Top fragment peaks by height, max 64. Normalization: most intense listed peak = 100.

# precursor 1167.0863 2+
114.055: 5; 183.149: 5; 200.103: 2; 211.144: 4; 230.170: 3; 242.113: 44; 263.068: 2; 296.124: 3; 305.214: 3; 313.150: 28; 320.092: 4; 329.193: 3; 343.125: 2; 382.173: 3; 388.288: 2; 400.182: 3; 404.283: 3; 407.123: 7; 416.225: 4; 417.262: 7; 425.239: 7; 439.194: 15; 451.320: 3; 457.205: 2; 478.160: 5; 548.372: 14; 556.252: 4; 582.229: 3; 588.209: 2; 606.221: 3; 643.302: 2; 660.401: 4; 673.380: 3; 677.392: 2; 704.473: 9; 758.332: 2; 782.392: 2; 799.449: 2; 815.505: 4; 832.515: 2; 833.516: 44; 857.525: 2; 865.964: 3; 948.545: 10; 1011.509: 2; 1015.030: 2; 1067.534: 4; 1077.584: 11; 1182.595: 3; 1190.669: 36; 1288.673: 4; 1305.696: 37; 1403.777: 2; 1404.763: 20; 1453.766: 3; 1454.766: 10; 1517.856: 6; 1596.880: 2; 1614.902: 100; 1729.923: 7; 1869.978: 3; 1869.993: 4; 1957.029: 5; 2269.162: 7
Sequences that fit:
#1 (+42.01)-AQASGM(+15.99)DPLVDIEDERPK(+304.21)	99%
PTMs: acetylation on the N-terminus, oxidation on M6 and a TMTpro tag on K18 | Molecular formula: C92[13C]7H162N24[15N]2O36S | Calculated monoisotopic mass: 2332.1541 Da | Precursor error: +1.7 ppm | Bonds covered: 17 of 17 | Protein's organism: Mus musculus | Residues the ladder does not order: none
Interpreted peaks:
114.055: 5 (b1); 183.149: 5 (internal-PL-CO); 200.103: 2 (internal-QA); 211.144: 4 (internal-PL); 230.170: 3 (?); 242.113: 44 (b2); 263.068: 2 (internal-M(+15.99)D); 296.124: 3 (b3-NH3); 305.214: 3 (cleaved tag); 313.150: 28 (b3); 320.092: 4 (internal-GM(+15.99)D); 329.193: 3 (?); 343.125: 2 (?); 382.173: 3 (b4-H2O); 388.288: 2 (?); 400.182: 3 (b4); 404.283: 3 (?); 407.123: 7 (internal-SGM(+15.99)D); 416.225: 4 (?); 417.262: 7 (?); 425.239: 7 (internal-DPLV); 439.194: 15 (b5-H2O); 451.320: 3 (y1); 457.205: 2 (b5); 478.160: 5 (?); 548.372: 14 (y2); 556.252: 4 (?); 582.229: 3 (?); 588.209: 2 (?); 606.221: 3 (?); 643.302: 2 (?); 660.401: 4 (?); 673.380: 3 (?); 677.392: 2 (?); 704.473: 9 (y3); 758.332: 2 (?); 782.392: 2 (?); 799.449: 2 (?); 815.505: 4 (y4-H2O); 832.515: 2 (?); 833.516: 44 (y4); 857.525: 2 (?); 865.964: 3 (?); 948.545: 10 (y5); 1011.509: 2 (?); 1015.030: 2 (?); 1067.534: 4 (?); 1077.584: 11 (y6); 1182.595: 3 (?); 1190.669: 36 (y7); 1288.673: 4 (y8-NH3); 1305.696: 37 (y8); 1403.777: 2 (?); 1404.763: 20 (y9); 1453.766: 3 (?); 1454.766: 10 (?); 1517.856: 6 (y10); 1596.880: 2 (y11-H2O); 1614.902: 100 (y11); 1729.923: 7 (y12); 1869.978: 3 (?); 1869.993: 4 (y14-CH4SO); 1957.029: 5 (y15-CH4SO); 2269.162: 7 (?)

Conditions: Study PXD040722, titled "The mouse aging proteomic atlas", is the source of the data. Sample source (organism): Mus musculus. Experimental condition: strain: C57BL/6J; genotype: wild type; mixed in run: ages 6, 15, 24 and 30 months. Digest: trypsin. Note that the instrument was Orbitrap Fusion Lumos.